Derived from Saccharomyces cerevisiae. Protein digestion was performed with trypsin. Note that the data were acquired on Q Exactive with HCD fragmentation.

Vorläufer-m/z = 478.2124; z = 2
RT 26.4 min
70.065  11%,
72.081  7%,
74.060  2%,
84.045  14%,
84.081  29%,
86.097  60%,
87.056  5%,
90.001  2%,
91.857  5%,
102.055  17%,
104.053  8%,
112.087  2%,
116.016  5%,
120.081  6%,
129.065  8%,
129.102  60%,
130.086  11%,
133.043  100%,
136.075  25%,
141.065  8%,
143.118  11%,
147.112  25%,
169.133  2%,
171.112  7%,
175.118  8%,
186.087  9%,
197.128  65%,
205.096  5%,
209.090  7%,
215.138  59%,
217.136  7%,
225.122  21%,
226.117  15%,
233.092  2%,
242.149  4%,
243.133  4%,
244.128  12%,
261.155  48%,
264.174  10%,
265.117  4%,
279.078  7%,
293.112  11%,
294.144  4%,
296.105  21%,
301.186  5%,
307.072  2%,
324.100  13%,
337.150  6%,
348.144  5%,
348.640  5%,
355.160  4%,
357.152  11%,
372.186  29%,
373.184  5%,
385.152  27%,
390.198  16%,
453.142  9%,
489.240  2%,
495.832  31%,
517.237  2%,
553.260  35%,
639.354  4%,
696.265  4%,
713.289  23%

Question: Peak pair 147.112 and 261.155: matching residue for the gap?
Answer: The step is 114.043; asparagine (N) has residue mass 114.043 and matches it.

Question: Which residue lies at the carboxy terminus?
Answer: The residue is lysine (K).

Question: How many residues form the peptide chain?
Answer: A total of 7 residues.

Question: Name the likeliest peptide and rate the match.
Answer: {"ELC(+57.02)YENK": "99%"}

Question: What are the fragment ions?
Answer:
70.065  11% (unknown),
72.081  7% (unknown),
74.060  2% (unknown),
84.045  14% (imm E-H2O),
84.081  29% (imm K-NH3),
86.097  60% (imm L/I),
87.056  5% (imm N),
90.001  2% (unknown),
91.857  5% (unknown),
102.055  17% (a1),
104.053  8% (unknown),
112.087  2% (unknown),
116.016  5% (unknown),
120.081  6% (unknown),
129.065  8% (unknown),
129.102  60% (y1-H2O),
130.086  11% (y1-NH3),
133.043  100% (imm C(cam)),
136.075  25% (imm Y),
141.065  8% (unknown),
143.118  11% (unknown),
147.112  25% (y1),
169.133  2% (unknown),
171.112  7% (unknown),
175.118  8% (unknown),
186.087  9% (unknown),
197.128  65% (unknown),
205.096  5% (unknown),
209.090  7% (unknown),
215.138  59% (a2),
217.136  7% (unknown),
225.122  21% (b2-H2O),
226.117  15% (unknown),
233.092  2% (unknown),
242.149  4% (unknown),
243.133  4% (b2),
244.128  12% (y2-NH3),
261.155  48% (y2),
264.174  10% (unknown),
265.117  4% (YE-CO internal),
279.078  7% (unknown),
293.112  11% (YE internal),
294.144  4% (unknown),
296.105  21% (C(+57.02)Y-CO internal),
301.186  5% (unknown),
307.072  2% (unknown),
324.100  13% (C(+57.02)Y internal),
337.150  6% (unknown),
348.144  5% (y5-H2O(2+)),
348.640  5% (y5-NH3(2+)),
355.160  4% (unknown),
357.152  11% (y5(2+)),
372.186  29% (y3-H2O),
373.184  5% (unknown),
385.152  27% (b3-H2O),
390.198  16% (y3),
453.142  9% (C(+57.02)YE internal),
489.240  2% (unknown),
495.832  31% (unknown),
517.237  2% (unknown),
553.260  35% (y4),
639.354  4% (unknown),
696.265  4% (y5-NH3),
713.289  23% (y5)

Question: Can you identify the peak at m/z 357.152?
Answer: At m/z 357.152: y5(2+), corresponding to the last 5 residues (CYENK), charge 2+.

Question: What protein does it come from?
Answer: Proteasome subunit beta type-1 (PRE3, P38624), residues 103 to 109.

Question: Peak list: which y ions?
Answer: y1, y2, y3, y4 and y5.